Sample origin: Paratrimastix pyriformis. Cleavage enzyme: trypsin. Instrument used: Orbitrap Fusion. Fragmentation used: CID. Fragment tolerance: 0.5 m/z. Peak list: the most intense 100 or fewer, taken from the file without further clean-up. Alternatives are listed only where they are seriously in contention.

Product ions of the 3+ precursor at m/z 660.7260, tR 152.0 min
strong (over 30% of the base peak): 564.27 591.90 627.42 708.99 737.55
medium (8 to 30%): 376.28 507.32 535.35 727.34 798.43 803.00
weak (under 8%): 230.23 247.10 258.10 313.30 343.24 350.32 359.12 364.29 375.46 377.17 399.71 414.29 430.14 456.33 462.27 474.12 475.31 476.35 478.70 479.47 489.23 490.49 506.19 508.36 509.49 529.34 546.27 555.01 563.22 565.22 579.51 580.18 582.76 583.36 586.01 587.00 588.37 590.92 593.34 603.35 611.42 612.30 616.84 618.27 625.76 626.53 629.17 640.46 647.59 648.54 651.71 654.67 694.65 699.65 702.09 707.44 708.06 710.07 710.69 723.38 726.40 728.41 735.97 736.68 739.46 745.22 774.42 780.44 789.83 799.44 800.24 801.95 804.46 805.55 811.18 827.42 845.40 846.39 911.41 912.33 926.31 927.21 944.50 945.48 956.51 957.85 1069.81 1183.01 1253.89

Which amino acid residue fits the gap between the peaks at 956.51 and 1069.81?
Delta = 113.30; match: leucine or isoleucine (L/I) (residue mass 113.08).

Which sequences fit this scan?
[+229.1629]-TVVGLQELIAYGMK[+229.1629] - secure

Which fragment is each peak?
y1 376.28
y2 507.32
y3 564.27
y4 727.34
y5 798.43
b5 699.65
b7 956.51
b7++ 478.70
b8 1069.81
b8++ 535.35
b9++ 591.90
b10++ 627.42
b11++ 708.99
b12++ 737.55
b13++ 803.00
y3-H2O 546.27
precursor-H2O+++ 654.67
y1 M+1 377.17
y2 M+1 508.36
y3 M+1 565.22
y5 M+1 799.44

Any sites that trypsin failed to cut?
Zero.

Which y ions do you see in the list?
y1, y2, y3, y4 and y5.